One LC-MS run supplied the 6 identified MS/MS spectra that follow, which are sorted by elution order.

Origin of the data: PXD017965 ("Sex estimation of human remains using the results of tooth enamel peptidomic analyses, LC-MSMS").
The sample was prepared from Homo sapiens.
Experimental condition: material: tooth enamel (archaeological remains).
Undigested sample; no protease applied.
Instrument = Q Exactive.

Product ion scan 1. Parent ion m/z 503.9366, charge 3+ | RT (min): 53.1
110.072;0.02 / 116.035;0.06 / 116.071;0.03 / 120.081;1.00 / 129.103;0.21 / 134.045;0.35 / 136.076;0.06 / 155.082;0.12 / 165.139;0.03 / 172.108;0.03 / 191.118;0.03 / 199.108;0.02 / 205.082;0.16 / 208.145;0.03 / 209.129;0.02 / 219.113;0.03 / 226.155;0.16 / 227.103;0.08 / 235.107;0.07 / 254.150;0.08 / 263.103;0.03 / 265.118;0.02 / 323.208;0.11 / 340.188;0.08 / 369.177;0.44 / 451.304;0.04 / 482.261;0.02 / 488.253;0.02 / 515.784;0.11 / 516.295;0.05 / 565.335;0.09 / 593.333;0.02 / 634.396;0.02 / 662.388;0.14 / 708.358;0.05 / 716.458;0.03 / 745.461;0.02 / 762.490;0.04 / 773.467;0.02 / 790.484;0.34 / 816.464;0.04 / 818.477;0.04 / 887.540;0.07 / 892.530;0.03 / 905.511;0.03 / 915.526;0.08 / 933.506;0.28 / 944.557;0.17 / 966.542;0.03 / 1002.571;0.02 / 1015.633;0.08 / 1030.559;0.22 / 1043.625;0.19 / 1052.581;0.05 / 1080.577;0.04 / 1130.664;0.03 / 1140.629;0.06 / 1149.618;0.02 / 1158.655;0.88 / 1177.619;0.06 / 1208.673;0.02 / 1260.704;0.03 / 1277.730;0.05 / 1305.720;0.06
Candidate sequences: {"KPPKPELPGVDFAD": 0.99}
Elemental formula: C70H108N16O21; Source protein: Ameloblastin (AMBN, Q9NP70); Species: Homo sapiens
Fragment ions:
116.035,y1-H2O
120.081,imm. F
134.045,y1
155.082,PG internal
191.118,FA-CO internal
199.108,PE-CO internal
205.082,y2
208.145,b2-H2O
209.129,b2-NH3
219.113,FA internal
226.155,b2
227.103,PE internal
235.107,DF-CO internal
254.150,PGV internal
263.103,DF internal
323.208,b3
340.188,PEL internal
369.177,PGVD internal
451.304,b4
565.335,PKPEL internal
593.333,PELPGV internal
662.388,PPKPEL internal
762.490,a7
790.484,b7
887.540,b8
944.557,b9
1015.633,a10
1043.625,b10
1130.664,a11
1158.655,b11
1277.730,a12
1305.720,b12

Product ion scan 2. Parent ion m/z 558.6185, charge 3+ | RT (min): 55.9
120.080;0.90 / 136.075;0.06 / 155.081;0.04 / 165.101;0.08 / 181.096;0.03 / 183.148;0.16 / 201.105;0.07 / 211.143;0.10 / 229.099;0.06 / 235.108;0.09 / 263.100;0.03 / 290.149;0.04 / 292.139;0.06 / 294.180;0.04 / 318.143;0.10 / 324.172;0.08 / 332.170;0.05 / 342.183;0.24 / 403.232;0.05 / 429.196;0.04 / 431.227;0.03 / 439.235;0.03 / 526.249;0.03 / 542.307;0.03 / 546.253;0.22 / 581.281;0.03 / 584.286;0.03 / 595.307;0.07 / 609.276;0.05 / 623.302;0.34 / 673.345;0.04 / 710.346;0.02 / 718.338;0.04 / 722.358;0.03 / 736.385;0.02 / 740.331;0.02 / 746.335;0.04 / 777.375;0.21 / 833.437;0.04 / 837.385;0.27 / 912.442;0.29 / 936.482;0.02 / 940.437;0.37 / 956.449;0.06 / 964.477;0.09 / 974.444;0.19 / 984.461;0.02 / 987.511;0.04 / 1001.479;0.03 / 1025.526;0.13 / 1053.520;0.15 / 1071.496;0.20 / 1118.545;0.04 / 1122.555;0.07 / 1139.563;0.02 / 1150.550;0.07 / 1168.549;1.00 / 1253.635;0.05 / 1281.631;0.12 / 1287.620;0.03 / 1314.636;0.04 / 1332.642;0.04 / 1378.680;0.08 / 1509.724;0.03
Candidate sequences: {"MPLPPHPGHPGYINF": 0.90}
Elemental formula: C80H112N20O18S
Fragment ions:
120.080,imm. F
136.075,imm. Y
201.105,a2
229.099,b2
263.100,y2-NH3
292.139,HPG internal
318.143,PGY internal
324.172,b3-H2O
332.170,PPH internal
342.183,b3
429.196,HPGH internal
431.227,PGYI internal
439.235,b4
526.249,PHPGH internal
542.307,PLPPH internal
609.276,PGHPGY internal
623.302,PPHPGH internal
673.345,b6
710.346,y6
936.482,a9
964.477,b9
984.461,y9-NH3
1001.479,y9
1118.545,b11
1332.642,y12

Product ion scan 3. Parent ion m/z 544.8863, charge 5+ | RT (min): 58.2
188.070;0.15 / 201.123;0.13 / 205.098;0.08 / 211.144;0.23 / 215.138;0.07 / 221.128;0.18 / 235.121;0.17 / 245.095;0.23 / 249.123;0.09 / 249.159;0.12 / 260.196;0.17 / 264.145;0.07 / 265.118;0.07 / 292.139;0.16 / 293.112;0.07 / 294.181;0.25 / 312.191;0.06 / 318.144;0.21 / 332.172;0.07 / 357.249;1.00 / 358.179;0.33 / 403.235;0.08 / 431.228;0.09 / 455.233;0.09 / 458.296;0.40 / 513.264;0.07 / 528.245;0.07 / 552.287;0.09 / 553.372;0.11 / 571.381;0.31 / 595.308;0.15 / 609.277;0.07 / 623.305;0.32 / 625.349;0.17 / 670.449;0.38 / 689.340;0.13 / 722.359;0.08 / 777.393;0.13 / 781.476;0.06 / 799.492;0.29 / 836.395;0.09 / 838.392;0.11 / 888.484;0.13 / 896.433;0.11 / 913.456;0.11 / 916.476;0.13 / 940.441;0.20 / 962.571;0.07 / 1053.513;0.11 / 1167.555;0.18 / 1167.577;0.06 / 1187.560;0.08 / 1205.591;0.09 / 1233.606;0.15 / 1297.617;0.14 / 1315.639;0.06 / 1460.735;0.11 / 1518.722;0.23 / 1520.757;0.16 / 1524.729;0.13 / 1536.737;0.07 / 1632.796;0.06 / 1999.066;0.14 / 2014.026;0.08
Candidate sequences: {"M[Oxidation]PLPPHPGHPGYINFSYEVLTPLK": 0.99}
Elemental formula: C129H190N30O33S; Source protein: Amelogenin, X isoform (AMELX, Q99217); Species: Homo sapiens
Fragment ions:
211.144,PL internal
215.138,LT internal
235.121,PH internal
245.095,b2
260.196,y2
265.118,YE-CO internal
292.139,HPG internal
293.112,YE internal
294.181,b3-CH4SO
312.191,LTP internal
318.144,PGY internal
332.172,PPH internal
357.249,y3
358.179,b3
431.228,PGYI internal
455.233,b4
458.296,y4
552.287,b5
553.372,y5-H2O
571.381,y5
609.277,PGHPGY internal
623.305,PPHPGH internal
625.349,b6-CH4SO
670.449,y6
689.340,b6
781.476,y7-H2O
799.492,y7
916.476,b9-CH4SO
1297.617,b12
1460.735,b14-CH4SO
1524.729,b14
2014.026,y18-H2O

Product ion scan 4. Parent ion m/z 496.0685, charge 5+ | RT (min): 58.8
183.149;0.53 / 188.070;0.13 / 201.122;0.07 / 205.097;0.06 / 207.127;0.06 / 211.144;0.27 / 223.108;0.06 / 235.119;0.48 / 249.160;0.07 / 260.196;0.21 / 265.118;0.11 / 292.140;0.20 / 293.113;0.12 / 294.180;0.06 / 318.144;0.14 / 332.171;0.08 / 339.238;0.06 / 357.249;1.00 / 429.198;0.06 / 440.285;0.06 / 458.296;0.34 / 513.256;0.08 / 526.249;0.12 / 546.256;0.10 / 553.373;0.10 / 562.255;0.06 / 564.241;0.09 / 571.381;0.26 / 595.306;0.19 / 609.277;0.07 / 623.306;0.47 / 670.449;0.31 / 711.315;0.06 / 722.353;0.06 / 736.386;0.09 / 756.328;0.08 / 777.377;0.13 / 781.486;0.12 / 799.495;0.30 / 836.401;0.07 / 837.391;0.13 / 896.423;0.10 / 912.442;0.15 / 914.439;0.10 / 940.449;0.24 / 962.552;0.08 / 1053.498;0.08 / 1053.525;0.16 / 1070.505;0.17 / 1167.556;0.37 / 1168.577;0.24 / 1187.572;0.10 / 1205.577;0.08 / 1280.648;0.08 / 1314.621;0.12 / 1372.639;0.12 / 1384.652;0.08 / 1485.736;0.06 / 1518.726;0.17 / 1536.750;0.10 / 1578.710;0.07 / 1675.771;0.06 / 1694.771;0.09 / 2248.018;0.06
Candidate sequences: {"LPPHPGHPGYINFSYEVLTPLK": 0.99}
Elemental formula: C119H174N28O30; Source protein: Amelogenin, X isoform (AMELX, Q99217); Species: Homo sapiens
Fragment ions:
183.149,a2
211.144,b2
260.196,y2
292.140,HPG internal
318.144,PGY internal
332.171,PPH internal
339.238,y3-H2O
357.249,y3
429.198,HPGH internal
440.285,y4-H2O
458.296,y4
526.249,PHPGH internal
553.373,y5-H2O
571.381,y5
609.277,PGHPGY internal
623.306,PPHPGH internal
670.449,y6
736.386,b7
781.486,y7-H2O
799.495,y7
962.552,y8
1053.525,b10
1280.648,b12

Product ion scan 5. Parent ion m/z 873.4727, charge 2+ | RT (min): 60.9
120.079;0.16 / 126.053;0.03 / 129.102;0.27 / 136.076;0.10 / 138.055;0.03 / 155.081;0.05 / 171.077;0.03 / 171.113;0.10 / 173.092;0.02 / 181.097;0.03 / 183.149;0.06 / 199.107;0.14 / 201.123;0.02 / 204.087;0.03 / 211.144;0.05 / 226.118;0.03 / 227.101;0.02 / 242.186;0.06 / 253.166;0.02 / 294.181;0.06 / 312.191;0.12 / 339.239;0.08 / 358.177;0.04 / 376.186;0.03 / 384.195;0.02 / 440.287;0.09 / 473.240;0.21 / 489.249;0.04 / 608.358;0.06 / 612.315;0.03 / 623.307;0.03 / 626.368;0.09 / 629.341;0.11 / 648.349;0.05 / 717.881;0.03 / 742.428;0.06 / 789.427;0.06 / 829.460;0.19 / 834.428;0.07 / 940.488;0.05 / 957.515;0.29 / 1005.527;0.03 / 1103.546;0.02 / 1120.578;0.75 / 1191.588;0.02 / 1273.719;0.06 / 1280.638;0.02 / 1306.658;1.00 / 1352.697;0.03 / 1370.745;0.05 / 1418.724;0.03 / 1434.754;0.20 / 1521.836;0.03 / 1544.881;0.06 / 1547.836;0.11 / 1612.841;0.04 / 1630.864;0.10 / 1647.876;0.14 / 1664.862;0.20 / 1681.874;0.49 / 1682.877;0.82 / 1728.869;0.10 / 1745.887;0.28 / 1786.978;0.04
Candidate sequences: {"TPLKWYQSIRPPYP": 0.99}
Elemental formula: C85H124N20O20; Source protein: Amelogenin, X isoform (AMELX, Q99217); Species: Homo sapiens
Fragment ions:
136.076,imm. Y
171.113,a2
181.097,b2-H2O
183.149,PL-CO internal
199.107,b2
201.123,SI internal
211.144,PL internal
242.186,LK internal
294.181,b3-H2O
312.191,b3
339.239,PLK internal
358.177,y3-H2O
376.186,y3
440.287,b4
473.240,y4
608.358,b5-H2O
612.315,y5-NH3
626.368,b5
629.341,y5
717.881,y11++
742.428,y6
789.427,b6
829.460,y7
940.488,y8-NH3
957.515,y8
1103.546,y9-NH3
1120.578,y9
1306.658,y10
1434.754,y11
1547.836,y12
1630.864,b13

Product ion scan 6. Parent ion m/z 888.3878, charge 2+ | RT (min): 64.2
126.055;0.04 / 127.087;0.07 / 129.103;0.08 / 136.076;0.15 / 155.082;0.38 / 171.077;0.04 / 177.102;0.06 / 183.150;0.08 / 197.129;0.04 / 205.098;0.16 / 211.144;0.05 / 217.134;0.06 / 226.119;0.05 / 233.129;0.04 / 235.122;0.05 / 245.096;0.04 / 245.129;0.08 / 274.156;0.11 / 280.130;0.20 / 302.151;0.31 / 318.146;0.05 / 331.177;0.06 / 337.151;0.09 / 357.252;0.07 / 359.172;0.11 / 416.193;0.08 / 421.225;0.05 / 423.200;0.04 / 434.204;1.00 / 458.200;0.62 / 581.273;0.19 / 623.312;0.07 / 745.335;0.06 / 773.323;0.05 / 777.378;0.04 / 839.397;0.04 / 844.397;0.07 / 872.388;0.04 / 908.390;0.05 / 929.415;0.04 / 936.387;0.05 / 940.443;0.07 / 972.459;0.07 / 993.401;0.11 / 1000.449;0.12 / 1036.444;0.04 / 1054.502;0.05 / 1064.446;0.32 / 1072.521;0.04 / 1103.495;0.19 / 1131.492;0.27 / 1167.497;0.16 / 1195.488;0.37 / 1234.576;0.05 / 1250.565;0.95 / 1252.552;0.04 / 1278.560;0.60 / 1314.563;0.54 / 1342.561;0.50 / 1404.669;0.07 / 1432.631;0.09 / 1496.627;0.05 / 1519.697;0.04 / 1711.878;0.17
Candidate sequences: {"GREDPM[Oxidation]AYGAMFPGFGG": 0.90}
Elemental formula: C78H110N20O24S2; Source protein: Ameloblastin (AMBN, Q9NP70); Species: Homo sapiens
Fragment ions:
136.076,imm. Y
280.130,y3
302.151,FPG internal
337.151,y4
359.172,PGFG internal
434.204,y5
458.200,b4
581.273,y6
745.335,a7
773.323,b7
872.388,b8-CH4SO
908.390,a8
929.415,b9-CH4SO
936.387,b8
993.401,b9
1000.449,b10-CH4SO
1064.446,b10
1131.492,b11-CH4SO
1167.497,a11
1195.488,b11
1278.560,b12-CH4SO
1314.563,a12
1342.561,b12
1432.631,b14-CH4SO
1496.627,b14